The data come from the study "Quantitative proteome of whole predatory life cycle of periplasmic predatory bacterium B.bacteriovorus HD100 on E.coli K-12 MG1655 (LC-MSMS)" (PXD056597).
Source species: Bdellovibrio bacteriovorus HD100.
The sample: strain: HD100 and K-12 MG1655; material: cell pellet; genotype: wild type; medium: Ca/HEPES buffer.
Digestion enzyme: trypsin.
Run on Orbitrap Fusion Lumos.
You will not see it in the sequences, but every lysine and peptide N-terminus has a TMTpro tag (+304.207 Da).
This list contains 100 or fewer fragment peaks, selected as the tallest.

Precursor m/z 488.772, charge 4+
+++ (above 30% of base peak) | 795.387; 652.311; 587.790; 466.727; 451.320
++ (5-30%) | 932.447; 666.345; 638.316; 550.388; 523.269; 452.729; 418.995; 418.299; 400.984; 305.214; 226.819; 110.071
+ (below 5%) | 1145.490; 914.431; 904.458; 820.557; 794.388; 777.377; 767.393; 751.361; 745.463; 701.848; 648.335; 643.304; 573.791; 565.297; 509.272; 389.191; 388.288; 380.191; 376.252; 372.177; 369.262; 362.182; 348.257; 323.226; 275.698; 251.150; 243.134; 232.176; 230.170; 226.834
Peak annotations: H immonium 110.071 | internal IE 243.134 | internal HI 251.150 | y2²⁺ 275.698 | cleaved tag 305.214 | internal EHI-H2O 362.182 | internal IEE 372.177 | internal EHI 380.191 | y1 451.320 | b5²⁺ 466.727 | b6²⁺ 523.269 | y2 550.388 | b2 565.297 | b7²⁺ 587.790 | b8-H2O²⁺ 643.304 | b3-H2O 648.335 | b8²⁺ 652.311 | b3 666.345 | b9²⁺ 701.848 | a4 767.393 | b4-H2O 777.377 | b4 795.387 | a5 904.458 | b5-H2O 914.431 | b5 932.447
Candidate: METEHIEEVVK, 99%
Mods: only the fixed ones | Molecular formula: C73[13C]14H144N16[15N]4O27S | Theoretical neutral mass: 1951.0582 Da | Matched intensity: 82% | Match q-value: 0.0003 | Organism: Bdellovibrio bacteriovorus | Observed mass: 1951.059 Da | Order taken from the database: M1-E2